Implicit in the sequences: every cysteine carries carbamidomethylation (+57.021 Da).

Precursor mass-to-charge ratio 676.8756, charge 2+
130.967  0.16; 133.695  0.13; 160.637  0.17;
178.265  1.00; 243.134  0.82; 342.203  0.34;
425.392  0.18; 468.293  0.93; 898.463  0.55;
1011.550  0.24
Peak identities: 243.134 [b2]; 342.203 [b3]; 468.293 [y4]; 898.463 [y8]; 1011.550 [y9]
Top candidate: IEVISVEDPPVR
Match confidence: high
Competing matches: none close
Modifications: none
Molecular formula: C60H101N15O20
Calculated monoisotopic mass: 1351.7347 Da
Explained intensity: 64%
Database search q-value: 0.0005
Source protein: Electron transfer flavoprotein subunit beta (Etfb, Q8MR58)
Residues: 221-232
Species: Drosophila melanogaster
Precursor neutral mass: 1351.737 Da

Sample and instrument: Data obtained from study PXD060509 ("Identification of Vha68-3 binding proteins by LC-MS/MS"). The sample was prepared from Drosophila melanogaster. The sample: strain: S2 cell line; material: cells; extract: anti-HA immunoprecipitate, in-gel digest. The digestion used trypsin. The mass spectrometer used for acquisition was Orbitrap Fusion Lumos. Charge deconvolution was applied to those fragments whose charge was readable.